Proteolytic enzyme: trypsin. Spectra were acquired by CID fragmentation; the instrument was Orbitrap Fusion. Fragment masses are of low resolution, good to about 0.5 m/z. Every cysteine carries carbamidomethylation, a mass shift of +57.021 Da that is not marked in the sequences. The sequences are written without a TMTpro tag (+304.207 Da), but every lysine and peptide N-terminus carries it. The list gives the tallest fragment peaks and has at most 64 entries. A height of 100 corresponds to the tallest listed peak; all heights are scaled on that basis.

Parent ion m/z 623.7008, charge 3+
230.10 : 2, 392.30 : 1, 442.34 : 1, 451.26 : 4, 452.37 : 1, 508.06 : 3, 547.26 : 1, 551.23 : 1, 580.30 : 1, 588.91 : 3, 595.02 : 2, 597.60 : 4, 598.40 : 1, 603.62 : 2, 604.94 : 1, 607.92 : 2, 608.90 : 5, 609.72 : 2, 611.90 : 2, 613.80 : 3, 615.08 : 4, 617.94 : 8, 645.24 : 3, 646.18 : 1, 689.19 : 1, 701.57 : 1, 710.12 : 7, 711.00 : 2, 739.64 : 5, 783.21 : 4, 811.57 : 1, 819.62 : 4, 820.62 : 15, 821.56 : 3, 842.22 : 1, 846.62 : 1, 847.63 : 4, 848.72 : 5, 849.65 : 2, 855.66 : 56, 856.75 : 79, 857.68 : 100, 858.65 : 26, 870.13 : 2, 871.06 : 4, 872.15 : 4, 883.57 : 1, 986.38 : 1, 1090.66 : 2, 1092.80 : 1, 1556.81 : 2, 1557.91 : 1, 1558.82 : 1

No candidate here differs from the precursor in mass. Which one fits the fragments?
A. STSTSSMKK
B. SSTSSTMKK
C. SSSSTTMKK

Answer: A
Ion matches (b and y): 14 for A, 11 for B and 10 for C.

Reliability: 0.99
Fragment assignments:
ion	m/z
y1	451.26
y3++	508.06
y6++	645.24
y8++	739.64
b6	855.66
b8++	710.12
prec-H2O+++	617.94
y1 M+1	452.37